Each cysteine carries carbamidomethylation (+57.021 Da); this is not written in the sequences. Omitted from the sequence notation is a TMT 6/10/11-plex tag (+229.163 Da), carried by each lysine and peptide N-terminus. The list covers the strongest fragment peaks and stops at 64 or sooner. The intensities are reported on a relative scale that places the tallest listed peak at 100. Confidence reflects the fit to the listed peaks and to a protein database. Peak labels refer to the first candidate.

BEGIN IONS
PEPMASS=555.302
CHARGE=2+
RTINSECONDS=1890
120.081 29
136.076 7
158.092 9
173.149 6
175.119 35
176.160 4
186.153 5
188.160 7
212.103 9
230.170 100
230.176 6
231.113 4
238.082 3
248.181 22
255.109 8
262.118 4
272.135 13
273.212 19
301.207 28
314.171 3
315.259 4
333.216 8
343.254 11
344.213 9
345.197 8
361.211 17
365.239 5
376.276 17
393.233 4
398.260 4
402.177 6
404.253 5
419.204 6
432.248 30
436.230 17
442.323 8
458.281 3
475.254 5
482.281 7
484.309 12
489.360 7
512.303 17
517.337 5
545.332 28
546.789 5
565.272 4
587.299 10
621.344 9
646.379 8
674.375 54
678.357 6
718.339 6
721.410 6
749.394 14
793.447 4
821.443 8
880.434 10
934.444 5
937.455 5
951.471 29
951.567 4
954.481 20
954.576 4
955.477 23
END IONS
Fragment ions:
ion	m/z
y1 +R	175.119
y3 +FN	436.230
y4 +E	565.272
y5 +L	678.357
y6 +A	749.394
b1 +M	361.211
b2 +A	432.248
b3 +L	545.332
b4 +E	674.375
b5 +F	821.443
y1-NH3	158.092
y2-NH3	272.135
y3-NH3	419.204
a1	333.216
a2	404.253
a3	517.337
a4	646.379
a5	793.447
precursor-NH3²⁺	546.789
int ALE	314.171
imm(F)	120.081
tag ion	230.170
Best match: MALEFNR
How sure: 0.99
Modifications: only the fixed ones | Molecular formula: C46[13C]4H81N12[15N]O13S | Monoisotopic mass: 1108.5902 Da | Intensity explained: 51% | Bonds covered: 6 of 6 | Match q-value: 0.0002 | Protein: TNFAIP3-interacting protein 1 (Tnip1, A6HEJ9) | Taxon: Rattus norvegicus | Observed mass: 1108.589 Da | Order taken from the database: none

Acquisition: Sample species: Rattus norvegicus. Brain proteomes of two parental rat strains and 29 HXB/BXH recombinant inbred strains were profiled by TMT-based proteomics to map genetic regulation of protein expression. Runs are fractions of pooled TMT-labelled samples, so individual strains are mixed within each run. Experimental condition: material: whole brain. Protein cleavage by trypsin. The spectra come from Orbitrap Fusion, and fragmentation was by HCD.